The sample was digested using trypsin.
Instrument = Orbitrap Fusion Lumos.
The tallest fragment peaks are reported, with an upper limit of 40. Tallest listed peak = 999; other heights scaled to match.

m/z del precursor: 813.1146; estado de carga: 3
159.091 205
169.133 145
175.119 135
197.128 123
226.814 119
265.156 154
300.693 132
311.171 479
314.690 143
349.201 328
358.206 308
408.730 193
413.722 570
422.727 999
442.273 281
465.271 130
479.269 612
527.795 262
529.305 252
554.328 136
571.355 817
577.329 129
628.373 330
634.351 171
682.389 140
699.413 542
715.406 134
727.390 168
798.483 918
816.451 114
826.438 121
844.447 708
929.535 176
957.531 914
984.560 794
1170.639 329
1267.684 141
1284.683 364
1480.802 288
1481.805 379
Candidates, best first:
1) [TMTpro]-HSVSELPVNWWVQPSVIR | 99%
PTMs: a TMTpro tag on the N-terminus; Theoretical neutral mass: 2436.3239 Da; Explained intensity: 96%; Bonds covered: 14 of 17; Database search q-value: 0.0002; Residues whose order the peaks leave open: P14-I17
What each peak is:
ion	m/z
y(1)+ +R	175.119
y(5)+	571.355
y(6)+ +Q	699.413
y(7)+ +V	798.483
y(8)+ +W	984.560
y(9)+ +W	1170.639
y(10)+ +N	1284.683
y(12)+ +PV	1480.802
b(1)+ +[TMTpro]-H	442.273
b(2)+ +S	529.305
b(2)++	265.156
b(3)+ +V	628.373
b(3)++	314.690
b(4)+ +S	715.406
b(4)++	358.206
b(5)+ +E	844.447
b(5)++	422.727
b(6)+ +L	957.531
b(6)++	479.269
b(7)++ +P	527.795
b(8)++ +V	577.329
b(9)+ +N	1267.684
b(9)++	634.351
b(10)++ +W	727.390
y(5)-NH3+	554.328
y(6)-NH3+	682.389
b(4)-H2O++	349.201
b(5)-H2O+	826.438
b(5)-H2O++	413.722
a(5)+	816.451
a(6)+	929.535
PV-CO internal	169.133
PV internal	197.128
PVN internal	311.171
Imm-W	159.091
y(12)+ 13C	1481.805